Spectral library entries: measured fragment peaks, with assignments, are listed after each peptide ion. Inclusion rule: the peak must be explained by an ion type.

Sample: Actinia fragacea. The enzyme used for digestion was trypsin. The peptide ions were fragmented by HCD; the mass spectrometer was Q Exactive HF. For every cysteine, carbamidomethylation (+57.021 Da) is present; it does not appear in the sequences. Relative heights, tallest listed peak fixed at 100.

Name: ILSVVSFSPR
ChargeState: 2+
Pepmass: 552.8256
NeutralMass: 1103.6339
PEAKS
- 120.08  3.9 "imm(F)"
- 159.11  13.0 "SV-CO internal"
- 171.15  1.6 "VV-CO internal"
- 173.13  2.9 "LS-CO internal"
- 175.12  4.3 "y_1"
- 183.11  1.3 "LS-H2O internal"
- 187.11  11.5 "SV internal"
- 199.15  1.3 "VV internal"
- 199.18  70.3 "a_2"
- 201.12  6.4 "LS internal"
- 227.18  32.3 "b_2"
- 235.11  1.3 "SF internal"
- 255.15  17.5 "y_2-NH3"
- 268.17  1.9 "SVV-H2O internal"
- 272.17  7.7 "y_2"
- 282.18  5.6 "LSV-H2O internal"
- 286.18  5.1 "SVV internal"
- 296.20  21.7 "b_3-H2O"
- 300.19  2.9 "LSV internal"
- 314.21  11.0 "b_3"
- 342.18  6.2 "y_3-NH3"
- 359.20  6.3 "y_3"
- 373.21  1.1 "SVVS internal"
- 395.27  5.8 "b_4-H2O"
- 399.26  2.0 "LSVV internal"
- 506.27  10.2 "y_4"
- 575.29  1.6 "y_5-H2O"
- 593.30  42.8 "y_5"
- 674.36  2.3 "y_6-H2O"
- 675.35  1.4 "y_6-NH3"
- 692.37  53.2 "y_6"
- 791.44  17.2 "y_7"
- 860.46  3.9 "y_8-H2O"
- 878.47  100.0 "y_8"
- 973.55  2.0 "y_9-H2O"
- 991.56  13.3 "y_9"
//
Est. probability: 0.99

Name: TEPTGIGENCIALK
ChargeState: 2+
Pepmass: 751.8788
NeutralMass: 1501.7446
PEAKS
- 129.10  23.6 "y_1-H2O"
- 130.09  11.7 "y_1-NH3"
- 133.04  30.4 "imm(C(cam))"
- 147.11  29.8 "y_1"
- 171.11  32.6 "GI internal"
- 181.10  6.6 "PT-H2O internal"
- 199.11  41.9 "PT internal"
- 203.10  46.4 "a_2"
- 231.10  30.5 "b_2"
- 238.12  10.5 "PTG-H2O internal"
- 256.13  29.2 "PTG internal"
- 260.20  12.3 "y_2"
- 331.23  23.9 "y_3"
- 369.21  15.5 "PTGI internal"
- 588.31  6.1 "y_11++"
- 627.83  12.6 "y_12-H2O++"
- 636.83  100.0 "y_12++"
- 718.39  15.7 "y_6"
- 847.44  11.2 "y_7"
- 904.46  95.8 "y_8"
- 1017.54  12.0 "y_9"
- 1074.56  64.1 "y_10"
- 1175.61  37.1 "y_11"
- 1272.66  40.6 "y_12"
//
Est. probability: 0.99